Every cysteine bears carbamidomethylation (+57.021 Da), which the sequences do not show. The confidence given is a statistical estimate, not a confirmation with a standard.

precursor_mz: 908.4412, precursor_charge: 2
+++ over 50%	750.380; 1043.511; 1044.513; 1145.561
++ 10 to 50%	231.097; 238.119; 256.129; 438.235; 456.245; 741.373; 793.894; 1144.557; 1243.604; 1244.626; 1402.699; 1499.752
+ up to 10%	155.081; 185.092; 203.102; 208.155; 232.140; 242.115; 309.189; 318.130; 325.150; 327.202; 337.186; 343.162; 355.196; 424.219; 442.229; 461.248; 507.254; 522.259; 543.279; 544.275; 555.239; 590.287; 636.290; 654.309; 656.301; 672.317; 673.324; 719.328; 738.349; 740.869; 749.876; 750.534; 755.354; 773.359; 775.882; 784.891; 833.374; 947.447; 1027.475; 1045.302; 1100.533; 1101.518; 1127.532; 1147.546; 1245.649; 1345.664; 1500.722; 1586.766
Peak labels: 1043.511 is y10, 1144.557 is y11, 231.097 is b2, 256.129 is PGT internal, 238.119 is PGT-H2O internal, 456.245 is PGTVT internal, 355.196 is PGTV internal, 461.248 is y5, 318.130 is b3, 749.876 is y15^2+, 590.287 is y6, 654.309 is b7-H2O, 719.328 is y7, 833.374 is y8, 203.102 is a2, 343.162 is SPGT internal, 555.239 is b6-H2O, 232.140 is y2, 672.317 is b7, 755.354 is b8-H2O, 740.869 is y15-H2O^2+, 522.259 is y10^2+, 1127.532 is y11-NH3, 242.115 is SPG internal, 773.359 is b8
Ranked matches:
1) TESPGTVTPLNEEGTAGR (prob. 0.99)
Mods: none; Calculated mass: 1814.8646 Da; Bond coverage: 9 of 17; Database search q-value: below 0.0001; Organism: Amycolatopsis mediterranei; Neutral mass: 1814.868 Da

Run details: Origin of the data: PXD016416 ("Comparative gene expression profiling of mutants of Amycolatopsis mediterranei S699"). The biological material was derived from Amycolatopsis mediterranei S699. Experimental condition: material: cells. The digest was prepared with trypsin. The instrument used was Q Exactive.